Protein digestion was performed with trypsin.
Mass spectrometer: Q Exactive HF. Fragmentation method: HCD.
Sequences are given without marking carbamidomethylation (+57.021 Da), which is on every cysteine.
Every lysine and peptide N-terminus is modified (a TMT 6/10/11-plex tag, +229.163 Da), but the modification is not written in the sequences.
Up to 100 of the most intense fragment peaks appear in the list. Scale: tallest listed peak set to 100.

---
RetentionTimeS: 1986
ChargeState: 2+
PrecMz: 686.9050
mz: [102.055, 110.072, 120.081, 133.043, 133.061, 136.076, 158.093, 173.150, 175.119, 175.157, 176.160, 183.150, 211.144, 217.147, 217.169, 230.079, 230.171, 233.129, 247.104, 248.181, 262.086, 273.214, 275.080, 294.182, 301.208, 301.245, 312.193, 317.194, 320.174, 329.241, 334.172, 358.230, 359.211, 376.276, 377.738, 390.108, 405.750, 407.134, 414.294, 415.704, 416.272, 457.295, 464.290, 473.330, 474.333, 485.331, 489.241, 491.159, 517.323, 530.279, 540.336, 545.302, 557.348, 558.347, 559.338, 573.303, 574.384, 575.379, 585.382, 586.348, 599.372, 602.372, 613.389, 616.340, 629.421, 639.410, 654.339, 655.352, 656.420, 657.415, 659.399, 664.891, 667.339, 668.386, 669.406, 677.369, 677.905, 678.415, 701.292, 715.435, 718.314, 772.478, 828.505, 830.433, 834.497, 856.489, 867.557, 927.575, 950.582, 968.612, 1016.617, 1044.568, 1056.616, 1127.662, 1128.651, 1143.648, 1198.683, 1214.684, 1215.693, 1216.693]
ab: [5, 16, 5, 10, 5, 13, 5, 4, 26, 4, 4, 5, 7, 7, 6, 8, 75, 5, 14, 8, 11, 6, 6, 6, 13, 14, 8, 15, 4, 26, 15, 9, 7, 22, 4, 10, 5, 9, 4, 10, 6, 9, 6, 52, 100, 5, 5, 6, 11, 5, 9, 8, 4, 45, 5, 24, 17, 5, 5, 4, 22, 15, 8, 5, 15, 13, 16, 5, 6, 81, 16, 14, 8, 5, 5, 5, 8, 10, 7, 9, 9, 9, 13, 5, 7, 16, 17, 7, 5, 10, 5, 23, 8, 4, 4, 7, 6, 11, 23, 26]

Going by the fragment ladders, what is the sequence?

Precursor at m/z 686.9050 and 2+, hence neutral mass 1371.795 Da.

y ions: C-terminus first, starting mass water plus a proton (19.018):
y1 175.119: +156.101 = R
y3 317.194: +142.075 = a mass that would fit A + A
y5 545.302: +228.108 = a gap that may be D + L/I, or E + V, or M + P (this step gives no order)
y 856.489: +311.187 = a gap that this step does not resolve
y 1044.568: +188.079 = a gap that may be G + M, or S + T (this step gives no order)
From: last y ion; to: whole peptide (MH+); difference: 328.23 = V with the terminal +229.16

With a proton (1.007) as the starting point, the b ladder from the N-terminus reads:
b1 329.241: +328.234 = V with the terminal +229.16
b2 416.272: +87.031 = S
b3 517.323: +101.051 = T
b 828.505: +311.182 = a gap that this step does not resolve
b 927.575: +99.070 = V
b 1056.616: +129.041 = E
b 1127.662: +71.046 = A
b 1198.683: +71.021 = A
From the final b ion to the full peptide (MH+, water subtracted): 156.11 = R

That gives VST[gap 311.182]VEAAR; these steps do not settle the rest.

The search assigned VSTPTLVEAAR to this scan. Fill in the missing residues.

311.182 = PTL (calculated 311.185)
The peptide's calculated mass is 1371.792 Da.

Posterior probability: 0.99
Fragment matches: imm E = 102.055, y1-NH3 = 158.093, y1 = 175.119, cleaved tag = 230.171, a1 = 301.245, y3 = 317.194, b1 = 329.241, b2 = 416.272, b3 = 517.323, y5 = 545.302, precursor-H2O(2+) = 677.905, b6 = 828.505, y8 = 856.489, b7 = 927.575, y10 = 1044.568, b8 = 1056.616, b9 = 1127.662, b10 = 1198.683